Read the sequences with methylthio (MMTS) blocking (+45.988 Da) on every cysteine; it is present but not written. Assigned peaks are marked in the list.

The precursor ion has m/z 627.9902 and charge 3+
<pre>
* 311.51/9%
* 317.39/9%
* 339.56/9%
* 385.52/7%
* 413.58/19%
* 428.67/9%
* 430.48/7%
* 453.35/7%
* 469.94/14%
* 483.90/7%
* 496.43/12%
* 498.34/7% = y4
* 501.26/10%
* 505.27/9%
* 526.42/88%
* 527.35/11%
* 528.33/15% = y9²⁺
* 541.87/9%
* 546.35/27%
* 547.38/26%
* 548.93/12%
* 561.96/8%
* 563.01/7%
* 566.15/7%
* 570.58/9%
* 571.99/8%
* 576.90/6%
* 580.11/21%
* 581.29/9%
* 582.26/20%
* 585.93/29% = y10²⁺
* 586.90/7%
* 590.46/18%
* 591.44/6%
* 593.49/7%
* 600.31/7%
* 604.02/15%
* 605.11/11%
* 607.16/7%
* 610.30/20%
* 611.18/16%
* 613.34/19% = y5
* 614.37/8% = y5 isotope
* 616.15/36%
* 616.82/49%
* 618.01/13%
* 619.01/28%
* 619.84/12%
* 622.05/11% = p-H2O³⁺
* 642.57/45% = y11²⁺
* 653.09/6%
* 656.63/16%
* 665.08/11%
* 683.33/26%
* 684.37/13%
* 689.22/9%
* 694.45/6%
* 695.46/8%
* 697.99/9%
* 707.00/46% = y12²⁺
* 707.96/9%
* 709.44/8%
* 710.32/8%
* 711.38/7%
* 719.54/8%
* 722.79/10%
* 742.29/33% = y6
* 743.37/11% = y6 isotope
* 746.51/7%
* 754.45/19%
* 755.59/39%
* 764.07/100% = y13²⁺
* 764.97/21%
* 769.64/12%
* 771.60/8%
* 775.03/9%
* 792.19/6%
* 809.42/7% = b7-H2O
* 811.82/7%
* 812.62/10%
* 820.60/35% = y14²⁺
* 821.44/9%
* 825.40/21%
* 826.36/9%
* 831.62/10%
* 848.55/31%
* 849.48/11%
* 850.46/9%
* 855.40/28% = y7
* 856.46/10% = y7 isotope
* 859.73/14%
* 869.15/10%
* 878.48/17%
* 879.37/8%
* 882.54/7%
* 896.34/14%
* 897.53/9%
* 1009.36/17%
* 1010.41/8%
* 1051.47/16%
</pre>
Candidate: QNINELDSLLEDITHK (almost certain)
Explained intensity: 26%

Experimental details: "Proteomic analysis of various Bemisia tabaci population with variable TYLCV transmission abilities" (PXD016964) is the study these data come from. Sample origin: Bemisia tabaci. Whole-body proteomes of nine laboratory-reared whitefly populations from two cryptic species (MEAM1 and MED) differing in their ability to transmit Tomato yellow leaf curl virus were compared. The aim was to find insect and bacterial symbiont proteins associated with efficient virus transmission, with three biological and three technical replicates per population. Sample conditions: material: whole adult insects; medium: cotton seedlings. Cleaved with trypsin. Instrument = LTQ Orbitrap Velos. Fragment masses are of low resolution, good to about 0.5 m/z.